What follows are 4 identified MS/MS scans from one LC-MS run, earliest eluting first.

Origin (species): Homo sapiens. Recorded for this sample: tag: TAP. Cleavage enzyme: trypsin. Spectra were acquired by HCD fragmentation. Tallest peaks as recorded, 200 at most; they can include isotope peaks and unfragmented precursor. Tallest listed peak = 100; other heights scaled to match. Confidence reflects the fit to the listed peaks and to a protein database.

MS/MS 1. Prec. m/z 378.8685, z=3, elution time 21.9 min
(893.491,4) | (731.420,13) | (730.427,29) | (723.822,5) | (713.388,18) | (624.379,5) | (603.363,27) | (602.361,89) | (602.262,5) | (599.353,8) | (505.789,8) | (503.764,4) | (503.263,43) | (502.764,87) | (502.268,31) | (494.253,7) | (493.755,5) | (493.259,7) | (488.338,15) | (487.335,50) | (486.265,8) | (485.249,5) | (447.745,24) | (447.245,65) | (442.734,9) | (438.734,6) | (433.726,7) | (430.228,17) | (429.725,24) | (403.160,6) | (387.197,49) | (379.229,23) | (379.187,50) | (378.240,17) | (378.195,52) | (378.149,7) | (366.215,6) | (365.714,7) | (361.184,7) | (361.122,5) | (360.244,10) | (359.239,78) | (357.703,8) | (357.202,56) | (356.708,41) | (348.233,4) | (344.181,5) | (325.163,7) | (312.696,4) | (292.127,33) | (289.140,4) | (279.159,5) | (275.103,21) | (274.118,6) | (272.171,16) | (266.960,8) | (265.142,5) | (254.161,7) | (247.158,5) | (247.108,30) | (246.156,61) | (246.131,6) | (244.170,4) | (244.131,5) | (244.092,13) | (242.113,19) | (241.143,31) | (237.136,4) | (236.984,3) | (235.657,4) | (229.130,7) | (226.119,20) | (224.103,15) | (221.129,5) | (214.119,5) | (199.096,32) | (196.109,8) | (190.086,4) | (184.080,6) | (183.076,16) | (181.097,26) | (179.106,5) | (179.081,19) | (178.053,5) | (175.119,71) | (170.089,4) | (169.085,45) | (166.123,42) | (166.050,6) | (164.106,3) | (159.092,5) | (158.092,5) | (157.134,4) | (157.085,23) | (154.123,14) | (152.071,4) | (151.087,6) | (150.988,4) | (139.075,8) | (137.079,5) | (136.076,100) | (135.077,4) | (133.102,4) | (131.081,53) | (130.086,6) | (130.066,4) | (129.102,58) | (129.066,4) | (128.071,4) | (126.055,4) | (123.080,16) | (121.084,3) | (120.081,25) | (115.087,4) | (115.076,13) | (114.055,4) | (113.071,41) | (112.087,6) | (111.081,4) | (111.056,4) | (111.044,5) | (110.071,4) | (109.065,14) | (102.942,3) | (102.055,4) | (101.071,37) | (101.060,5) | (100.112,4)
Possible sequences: {"[+42.0106]-AQYQDKLAR": "99%"}
Theoretical neutral mass: 1133.5829 Da | Share of listed intensity explained: 49% | Residues the ladder does not order: none
Peak identities: 175.119 -> y1+ +R; 246.156 -> y2+ +A; 359.239 -> y3+ +L; 487.335 -> y4+ +K; 244.170 -> y4++; 602.361 -> y5+ +D; 730.427 -> y6+ +Q; 365.714 -> y6++; 893.491 -> y7+ +Y; 447.245 -> y7++; 114.055 -> b1+ +[+42.0106]-A; 242.113 -> b2+ +Q; 158.092 -> y1-NH3+; 229.130 -> y2-NH3+; 235.657 -> y4-NH3++; 713.388 -> y6-NH3+; 356.708 -> y6-H2O++; 357.202 -> y6-NH3++; 438.734 -> y7-NH3++; 502.268 -> y8-H2O++; 502.764 -> y8-NH3++; 224.103 -> b2-H2O+; 214.119 -> a2+; 244.092 -> int(QD); 244.131 -> int(DK); 292.127 -> int(QY); 101.071 -> imm. Q; 112.087 -> imm. R-NH3; 136.076 -> imm. Y; 137.079 -> imm. Y isotope; 247.158 -> y2+ isotope; 357.703 -> y6-NH3++ isotope; 360.244 -> y3+ isotope; 366.215 -> y6++ isotope; 447.745 -> y7++ isotope; 488.338 -> y4+ isotope; 503.263 -> y8-NH3++ isotope; 503.764 -> y8-NH3++ 2nd isotope; 603.363 -> y5+ isotope

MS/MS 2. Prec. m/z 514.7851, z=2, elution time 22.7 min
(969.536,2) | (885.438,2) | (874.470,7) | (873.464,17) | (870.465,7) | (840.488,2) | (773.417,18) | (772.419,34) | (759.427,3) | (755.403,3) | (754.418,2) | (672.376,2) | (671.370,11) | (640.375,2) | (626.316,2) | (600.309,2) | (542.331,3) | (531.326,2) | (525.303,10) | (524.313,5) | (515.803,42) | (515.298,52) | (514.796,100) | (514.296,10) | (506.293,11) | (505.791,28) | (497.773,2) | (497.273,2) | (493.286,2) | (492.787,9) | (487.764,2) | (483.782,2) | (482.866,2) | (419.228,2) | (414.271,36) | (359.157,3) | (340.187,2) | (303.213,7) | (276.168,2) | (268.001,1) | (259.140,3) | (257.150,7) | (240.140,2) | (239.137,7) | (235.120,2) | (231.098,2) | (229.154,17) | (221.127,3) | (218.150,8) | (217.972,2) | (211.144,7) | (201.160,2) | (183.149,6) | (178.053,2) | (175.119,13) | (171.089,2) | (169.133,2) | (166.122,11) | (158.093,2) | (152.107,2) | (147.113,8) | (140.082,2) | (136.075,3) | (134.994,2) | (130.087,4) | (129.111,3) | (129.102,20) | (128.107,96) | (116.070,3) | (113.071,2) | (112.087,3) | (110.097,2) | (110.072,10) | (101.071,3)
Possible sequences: {"[+42.0106]-LTTEQPVAK": "99%"}
Theoretical neutral mass: 1027.5550 Da | Share of listed intensity explained: 45% | Taxon: Homo sapiens | Residues the ladder does not order: P6-V7
Peak identities: 147.113 -> y1+ +K; 218.150 -> y2+ +A; 414.271 -> y4+ +PV; 542.331 -> y5+ +Q; 671.370 -> y6+ +E; 772.419 -> y7+ +T; 873.464 -> y8+ +T; 257.150 -> b2+ +[+42.0106]-LT; 129.102 -> y1-H2O+; 130.087 -> y1-NH3+; 525.303 -> y5-NH3+; 754.418 -> y7-H2O+; 755.403 -> y7-NH3+; 239.137 -> b2-H2O+; 340.187 -> b3-H2O+; 128.107 -> a1+; 229.154 -> a2+; 231.098 -> int(TE); 359.157 -> int(TEQ); 101.071 -> imm. Q; 129.111 -> a1+ isotope; 240.140 -> b2-H2O+ isotope; 672.376 -> y6+ isotope; 773.417 -> y7+ isotope; 874.470 -> y8+ isotope

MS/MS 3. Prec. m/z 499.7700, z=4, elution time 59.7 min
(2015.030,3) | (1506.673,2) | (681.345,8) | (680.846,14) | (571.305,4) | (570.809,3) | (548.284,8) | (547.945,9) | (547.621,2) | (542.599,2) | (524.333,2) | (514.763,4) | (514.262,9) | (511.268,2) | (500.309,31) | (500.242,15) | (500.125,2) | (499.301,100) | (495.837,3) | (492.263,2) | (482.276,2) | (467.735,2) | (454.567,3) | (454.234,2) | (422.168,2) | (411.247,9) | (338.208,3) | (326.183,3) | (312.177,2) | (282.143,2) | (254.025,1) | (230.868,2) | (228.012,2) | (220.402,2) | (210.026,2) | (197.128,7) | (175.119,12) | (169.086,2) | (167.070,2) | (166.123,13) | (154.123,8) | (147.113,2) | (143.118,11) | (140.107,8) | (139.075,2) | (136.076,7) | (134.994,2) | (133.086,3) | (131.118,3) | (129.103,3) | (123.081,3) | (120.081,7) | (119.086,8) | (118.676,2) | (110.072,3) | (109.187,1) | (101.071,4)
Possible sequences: {"[-17.0265]-QILQGLGYLHDNHIVHR": "99%"}
Theoretical neutral mass: 1995.0439 Da | Share of listed intensity explained: 25% | Taxon: Homo sapiens | Residues the ladder does not order: Q1-L3, Q4-L6, G7-Y8, H10-H13
Peak identities: 175.119 -> y1+ +R; 312.177 -> y2+ +H; 411.247 -> y3+ +V; 524.333 -> y4+ +I; 514.262 -> y8++; 570.809 -> y9++ +L; 680.846 -> y11++ +GY; 454.234 -> y11+++; 338.208 -> b3+ +[-17.0265]-QIL; 197.128 -> a2+; 101.071 -> imm. Q; 110.072 -> imm. H; 136.076 -> imm. Y; 454.567 -> y11+++ isotope; 514.763 -> y8++ isotope; 571.305 -> y9++ isotope; 681.345 -> y11++ isotope

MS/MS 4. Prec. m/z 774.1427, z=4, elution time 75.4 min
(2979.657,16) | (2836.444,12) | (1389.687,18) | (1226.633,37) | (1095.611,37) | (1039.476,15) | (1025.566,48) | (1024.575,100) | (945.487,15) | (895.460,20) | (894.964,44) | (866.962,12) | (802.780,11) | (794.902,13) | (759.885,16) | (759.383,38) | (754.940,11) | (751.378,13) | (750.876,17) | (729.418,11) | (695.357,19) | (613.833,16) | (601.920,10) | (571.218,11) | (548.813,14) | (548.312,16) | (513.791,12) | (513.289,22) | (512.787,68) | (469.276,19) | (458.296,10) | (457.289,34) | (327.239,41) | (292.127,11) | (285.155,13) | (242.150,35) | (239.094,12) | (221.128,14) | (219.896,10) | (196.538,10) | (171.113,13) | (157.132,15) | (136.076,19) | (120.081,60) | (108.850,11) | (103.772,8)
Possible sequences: {"LAGINPC[+57.0215]TETFTGTLQYMAPEIIDKGPR": "90%"}
Theoretical neutral mass: 3092.5311 Da | Share of listed intensity explained: 75% | Taxon: Homo sapiens | Residues the ladder does not order: L1-G3, I4-N5, P6-F11, G13-L15, P20-D24, K25-R28
Peak identities: 457.289 -> y4+; 1024.575 -> y9+; 512.787 -> y9++; 1095.611 -> y10+ +A; 548.312 -> y10++; 1226.633 -> y11+ +M; 613.833 -> y11++; 1389.687 -> y12+ +Y; 695.357 -> y12++; 759.383 -> y13++ +Q; 894.964 -> y16++ +GTL; 945.487 -> y17++ +T; 242.150 -> b3+ +LAG; 469.276 -> b5+ +IN; 750.876 -> y13-NH3++; 1039.476 -> b10-H2O+; 157.132 -> a2+; 171.113 -> int(GI); 285.155 -> int(GIN); 292.127 -> int(QY); 120.081 -> imm. F; 136.076 -> imm. Y; 458.296 -> y4+ isotope; 513.289 -> y9++ isotope; 513.791 -> y9++ 2nd isotope; 548.813 -> y10++ isotope; 751.378 -> y13-NH3++ isotope; 759.885 -> y13++ isotope; 895.460 -> y16++ isotope